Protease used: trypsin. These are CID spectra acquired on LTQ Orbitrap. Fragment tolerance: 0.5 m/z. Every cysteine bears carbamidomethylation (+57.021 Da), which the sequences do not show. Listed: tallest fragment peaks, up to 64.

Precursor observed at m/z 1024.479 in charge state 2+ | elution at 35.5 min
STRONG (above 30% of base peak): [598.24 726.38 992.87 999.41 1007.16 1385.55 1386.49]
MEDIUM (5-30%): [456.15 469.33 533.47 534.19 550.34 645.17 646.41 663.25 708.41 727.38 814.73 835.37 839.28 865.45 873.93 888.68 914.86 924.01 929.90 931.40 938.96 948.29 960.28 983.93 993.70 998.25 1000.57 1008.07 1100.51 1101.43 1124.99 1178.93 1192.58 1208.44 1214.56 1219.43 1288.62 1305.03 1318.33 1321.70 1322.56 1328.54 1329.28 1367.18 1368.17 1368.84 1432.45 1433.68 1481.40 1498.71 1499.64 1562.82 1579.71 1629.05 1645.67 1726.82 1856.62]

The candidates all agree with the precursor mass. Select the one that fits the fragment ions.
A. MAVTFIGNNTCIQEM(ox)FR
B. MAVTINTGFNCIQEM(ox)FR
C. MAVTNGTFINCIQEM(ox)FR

Option A, MAVTFIGNNTCIQEM(ox)FR. Matched b and y ions by option: 18 for A, 10 for B and 10 for C.

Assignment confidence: confident, 99%
Explained peaks: 469.33 is y3; 550.34 is b5; 598.24 is y4; 663.25 is b6; 708.41 is y5-H2O; 726.38 is y5; 727.38 is y5 isotope; 839.28 is y6; 873.93 is y14++; 931.40 is b9-NH3; 999.41 is y7; 1000.57 is y7 isotope; 1100.51 is y8; 1101.43 is y8 isotope; 1192.58 is b11-NH3; 1214.56 is y9; 1322.56 is b12; 1328.54 is y10; 1385.55 is y11; 1386.49 is y11 isotope; 1498.71 is y12; 1499.64 is y12 isotope; 1562.82 is b14-NH3; 1579.71 is b14; 1645.67 is y13; 1726.82 is b15